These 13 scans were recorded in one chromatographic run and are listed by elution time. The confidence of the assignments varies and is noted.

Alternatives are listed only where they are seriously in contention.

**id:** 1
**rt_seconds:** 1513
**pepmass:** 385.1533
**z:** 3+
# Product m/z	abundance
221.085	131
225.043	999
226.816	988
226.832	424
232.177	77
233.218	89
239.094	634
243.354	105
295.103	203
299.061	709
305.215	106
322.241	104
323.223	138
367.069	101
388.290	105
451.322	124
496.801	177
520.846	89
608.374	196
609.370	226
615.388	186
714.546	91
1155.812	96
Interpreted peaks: -
ID: none found

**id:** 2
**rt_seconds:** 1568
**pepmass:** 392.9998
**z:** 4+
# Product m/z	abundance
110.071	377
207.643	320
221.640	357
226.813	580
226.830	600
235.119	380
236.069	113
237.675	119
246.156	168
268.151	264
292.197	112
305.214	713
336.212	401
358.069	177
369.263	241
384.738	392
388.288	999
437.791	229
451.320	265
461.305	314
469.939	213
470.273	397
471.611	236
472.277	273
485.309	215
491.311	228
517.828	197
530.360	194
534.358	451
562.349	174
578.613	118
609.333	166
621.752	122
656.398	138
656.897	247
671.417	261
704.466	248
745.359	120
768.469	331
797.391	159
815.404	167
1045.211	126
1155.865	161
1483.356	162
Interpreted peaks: {"671.42": "y3", "336.21": "y3^2+", "768.47": "y4", "384.74": "y4^2+"}
ID: [+304.2071]-RLNIPGYK[+304.2071] (0.45)

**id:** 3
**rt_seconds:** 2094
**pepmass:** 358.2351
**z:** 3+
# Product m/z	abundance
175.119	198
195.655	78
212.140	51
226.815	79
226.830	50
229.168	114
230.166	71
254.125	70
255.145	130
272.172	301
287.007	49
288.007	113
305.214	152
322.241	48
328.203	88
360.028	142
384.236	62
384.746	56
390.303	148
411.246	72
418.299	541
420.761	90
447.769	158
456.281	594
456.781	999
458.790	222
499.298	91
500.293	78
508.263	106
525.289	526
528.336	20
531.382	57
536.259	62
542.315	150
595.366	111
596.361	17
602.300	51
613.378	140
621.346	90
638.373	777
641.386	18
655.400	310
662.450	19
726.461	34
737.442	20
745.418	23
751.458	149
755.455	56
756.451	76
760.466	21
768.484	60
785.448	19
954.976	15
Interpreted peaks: {"175.12": "y1", "272.17": "y2", "655.40": "y6", "328.20": "y6^2+", "418.30": "b1", "255.15": "y2-NH3", "638.37": "y6-NH3", "390.30": "a1", "384.24": "internal-GARV", "305.21": "cleaved tag"}
ID: [+304.2071]-LGARVPR (0.30)

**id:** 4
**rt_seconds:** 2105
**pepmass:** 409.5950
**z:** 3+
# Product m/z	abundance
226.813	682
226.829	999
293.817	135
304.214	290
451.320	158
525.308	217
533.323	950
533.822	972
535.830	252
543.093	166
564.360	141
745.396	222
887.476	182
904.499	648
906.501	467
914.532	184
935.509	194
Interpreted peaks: -
ID: none found

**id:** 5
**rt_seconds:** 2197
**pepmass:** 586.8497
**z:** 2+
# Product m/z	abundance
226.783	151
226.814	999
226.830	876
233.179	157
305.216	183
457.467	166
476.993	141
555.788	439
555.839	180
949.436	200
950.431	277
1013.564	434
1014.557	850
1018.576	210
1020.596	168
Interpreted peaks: -
ID: not identified

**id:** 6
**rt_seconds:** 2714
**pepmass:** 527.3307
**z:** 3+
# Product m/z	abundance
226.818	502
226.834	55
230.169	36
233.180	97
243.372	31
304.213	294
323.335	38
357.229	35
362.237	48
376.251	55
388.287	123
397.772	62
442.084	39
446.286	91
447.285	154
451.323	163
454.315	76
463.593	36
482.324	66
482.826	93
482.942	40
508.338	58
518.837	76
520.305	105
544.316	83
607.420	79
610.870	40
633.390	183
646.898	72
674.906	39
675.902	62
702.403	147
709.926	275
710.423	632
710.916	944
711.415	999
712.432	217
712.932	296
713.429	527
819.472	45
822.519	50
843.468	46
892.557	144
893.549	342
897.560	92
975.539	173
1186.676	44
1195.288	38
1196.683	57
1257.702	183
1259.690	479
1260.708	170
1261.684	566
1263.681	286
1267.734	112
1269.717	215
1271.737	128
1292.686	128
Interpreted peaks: {"544.32": "y4", "843.47": "y7", "397.77": "b2^2+", "454.32": "b3^2+", "518.84": "b4^2+", "646.90": "b6^2+"}
ID: [+304.2071]-K[+304.2071]GIEQQLR (0.65)

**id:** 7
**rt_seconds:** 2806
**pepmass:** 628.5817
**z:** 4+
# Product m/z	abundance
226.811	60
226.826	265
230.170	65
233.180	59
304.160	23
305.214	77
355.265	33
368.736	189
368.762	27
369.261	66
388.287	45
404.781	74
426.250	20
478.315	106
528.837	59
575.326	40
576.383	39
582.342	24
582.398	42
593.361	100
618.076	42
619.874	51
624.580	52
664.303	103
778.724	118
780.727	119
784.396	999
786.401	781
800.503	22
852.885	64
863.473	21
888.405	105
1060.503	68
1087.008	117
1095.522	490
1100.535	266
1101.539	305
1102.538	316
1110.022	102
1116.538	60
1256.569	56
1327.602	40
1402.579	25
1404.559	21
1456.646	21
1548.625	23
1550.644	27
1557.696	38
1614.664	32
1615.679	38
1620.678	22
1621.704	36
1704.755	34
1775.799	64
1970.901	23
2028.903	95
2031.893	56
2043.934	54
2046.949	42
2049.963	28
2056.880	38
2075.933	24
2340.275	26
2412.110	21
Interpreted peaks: -
ID: not identified

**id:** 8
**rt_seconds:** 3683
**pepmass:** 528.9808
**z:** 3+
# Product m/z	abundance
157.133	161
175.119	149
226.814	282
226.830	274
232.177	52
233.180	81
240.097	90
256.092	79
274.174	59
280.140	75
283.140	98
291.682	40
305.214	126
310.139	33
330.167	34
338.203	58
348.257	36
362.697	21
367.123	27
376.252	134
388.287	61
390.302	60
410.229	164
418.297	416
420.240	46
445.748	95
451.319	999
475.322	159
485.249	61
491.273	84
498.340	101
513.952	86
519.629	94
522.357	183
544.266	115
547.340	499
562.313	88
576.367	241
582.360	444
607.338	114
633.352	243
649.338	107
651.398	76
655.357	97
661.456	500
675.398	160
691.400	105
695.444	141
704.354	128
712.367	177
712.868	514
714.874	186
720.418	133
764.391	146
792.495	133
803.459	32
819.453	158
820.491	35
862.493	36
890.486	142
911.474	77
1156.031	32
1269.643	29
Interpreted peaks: -
ID: no reliable match

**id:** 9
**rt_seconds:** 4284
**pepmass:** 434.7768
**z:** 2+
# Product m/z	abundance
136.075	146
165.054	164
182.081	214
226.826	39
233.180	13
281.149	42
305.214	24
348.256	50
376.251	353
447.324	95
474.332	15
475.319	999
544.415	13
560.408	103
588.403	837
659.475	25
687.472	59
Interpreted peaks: -
ID: not identified

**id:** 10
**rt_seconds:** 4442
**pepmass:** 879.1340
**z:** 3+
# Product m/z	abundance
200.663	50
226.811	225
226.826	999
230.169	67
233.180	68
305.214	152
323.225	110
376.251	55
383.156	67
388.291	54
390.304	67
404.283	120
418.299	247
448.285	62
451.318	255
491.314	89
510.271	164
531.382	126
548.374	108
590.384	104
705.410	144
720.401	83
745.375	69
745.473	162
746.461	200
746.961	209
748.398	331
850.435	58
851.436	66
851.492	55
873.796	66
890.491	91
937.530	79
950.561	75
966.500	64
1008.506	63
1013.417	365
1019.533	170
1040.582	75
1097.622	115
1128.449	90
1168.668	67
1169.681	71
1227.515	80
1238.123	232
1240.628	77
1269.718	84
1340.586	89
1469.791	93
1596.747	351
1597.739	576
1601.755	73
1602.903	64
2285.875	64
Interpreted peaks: -
ID: unidentified

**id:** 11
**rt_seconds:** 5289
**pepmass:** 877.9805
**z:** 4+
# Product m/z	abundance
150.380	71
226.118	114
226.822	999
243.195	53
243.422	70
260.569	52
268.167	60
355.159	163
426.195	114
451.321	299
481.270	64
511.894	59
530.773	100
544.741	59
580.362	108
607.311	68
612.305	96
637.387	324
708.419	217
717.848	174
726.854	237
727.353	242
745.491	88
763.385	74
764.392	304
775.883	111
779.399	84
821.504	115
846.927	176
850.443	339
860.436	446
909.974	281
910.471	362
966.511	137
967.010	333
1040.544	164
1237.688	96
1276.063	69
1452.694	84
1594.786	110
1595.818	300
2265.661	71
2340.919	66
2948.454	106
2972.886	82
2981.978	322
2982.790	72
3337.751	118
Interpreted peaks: {"451.32": "y1", "580.36": "y2", "637.39": "y3", "708.42": "y4", "821.50": "y5", "530.77": "b6^2+", "612.31": "b7^2+", "1452.69": "b9", "726.85": "b9^2+", "860.44": "b12^2+", "909.97": "b13^2+", "966.51": "b14^2+", "717.85": "b9-H2O^2+", "268.17": "internal-PVA", "355.16": "internal-PQE", "426.20": "internal-PQEA", "727.35": "b9^2+ iso1", "910.47": "b13^2+ iso1"}
ID: [+304.2071]-EVFDHQYTQPVAVIFPQEAALLAGEK[+304.2071] (0.90)

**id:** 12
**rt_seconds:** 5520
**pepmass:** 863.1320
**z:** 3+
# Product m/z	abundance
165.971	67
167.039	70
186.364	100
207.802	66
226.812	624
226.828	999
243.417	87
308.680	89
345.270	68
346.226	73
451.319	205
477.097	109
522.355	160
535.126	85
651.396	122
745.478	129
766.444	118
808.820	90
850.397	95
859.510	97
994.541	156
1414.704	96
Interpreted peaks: -
ID: no confident match

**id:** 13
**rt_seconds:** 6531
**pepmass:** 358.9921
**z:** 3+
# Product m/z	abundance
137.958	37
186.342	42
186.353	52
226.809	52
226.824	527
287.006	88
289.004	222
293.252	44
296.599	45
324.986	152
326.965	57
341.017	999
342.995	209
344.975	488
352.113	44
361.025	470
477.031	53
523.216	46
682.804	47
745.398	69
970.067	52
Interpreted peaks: -
ID: unidentified

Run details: Derived from Bdellovibrio bacteriovorus HD100. Sample conditions: strain: HD100 and K-12 MG1655; material: cell pellet; genotype: wild type; medium: Ca/HEPES buffer. Digestion of the proteins employed trypsin. Note that the instrument was Orbitrap Fusion Lumos.